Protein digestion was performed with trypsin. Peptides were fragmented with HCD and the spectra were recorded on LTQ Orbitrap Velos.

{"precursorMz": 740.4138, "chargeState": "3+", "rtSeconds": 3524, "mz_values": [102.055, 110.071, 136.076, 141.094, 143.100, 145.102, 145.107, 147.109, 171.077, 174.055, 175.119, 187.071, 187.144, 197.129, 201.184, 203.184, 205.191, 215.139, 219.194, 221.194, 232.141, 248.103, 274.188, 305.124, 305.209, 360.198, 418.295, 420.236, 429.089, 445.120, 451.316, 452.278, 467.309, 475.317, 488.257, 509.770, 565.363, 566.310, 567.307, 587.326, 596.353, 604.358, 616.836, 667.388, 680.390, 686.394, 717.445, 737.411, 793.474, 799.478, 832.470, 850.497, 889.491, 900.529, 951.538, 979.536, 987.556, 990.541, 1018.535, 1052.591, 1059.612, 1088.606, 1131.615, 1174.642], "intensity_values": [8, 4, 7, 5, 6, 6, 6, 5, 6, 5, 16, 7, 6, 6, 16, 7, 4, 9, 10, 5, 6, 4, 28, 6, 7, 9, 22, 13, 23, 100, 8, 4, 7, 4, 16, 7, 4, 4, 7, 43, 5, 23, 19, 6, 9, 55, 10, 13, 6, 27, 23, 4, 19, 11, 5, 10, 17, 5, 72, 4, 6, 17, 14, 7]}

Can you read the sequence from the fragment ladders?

Neutral mass 2218.220 Da (precursor m/z 740.4138, 3+).

Start at 19.018 (water plus a proton) and follow the y series from the C-terminus:
y1 175.119: +156.101 = R
y2 232.141: +57.022 = G
y3 360.198: +128.057 = Q
y4 488.257: +128.059 = Q
y5 587.326: +99.069 = V
y6 686.394: +99.068 = V
y7 799.478: +113.084 = L/I
y8 900.529: +101.051 = T
y9 987.556: +87.027 = S
y10 1088.606: +101.050 = T
Step from the last y ion to MH+: 1130.62 = a stretch of undetermined residues

Start at 1.007 (a proton) and follow the b series from the N-terminus:
b1 418.295: +417.288 = L/I with the terminal +304.21
b2 475.317: +57.022 = G
b3 604.358: +129.041 = E
b4 717.445: +113.087 = L/I
b5 832.470: +115.025 = D
b6 889.491: +57.021 = G
b7 1018.535: +129.044 = E
b8 1131.615: +113.080 = L/I

This spectrum was matched to [iTRAQ8plex]-LGELDGEITSTLVVQQGR, which has a computed mass of 2218.211 Da. Telling L from I takes more than these masses.

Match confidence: 99%
Peak assignments:
ion	m/z
y1 +R	175.119
y2 +G	232.141
y3 +Q	360.198
y4 +Q	488.257
y5 +V	587.326
y6 +V	686.394
y7 +L	799.478
y8 +T	900.529
y9 +S	987.556
y10 +T	1088.606
b1 +[iTRAQ8plex]-L	418.295
b2 +G	475.317
b3 +E	604.358
b4 +L	717.445
b5 +D	832.470
b6 +G	889.491
b7 +E	1018.535
b8 +I	1131.615
a7	990.541
int GE	187.071
int IT-CO	187.144
int IT-H2O	197.129
int IT	215.139
immonium E	102.055
whole tag	305.209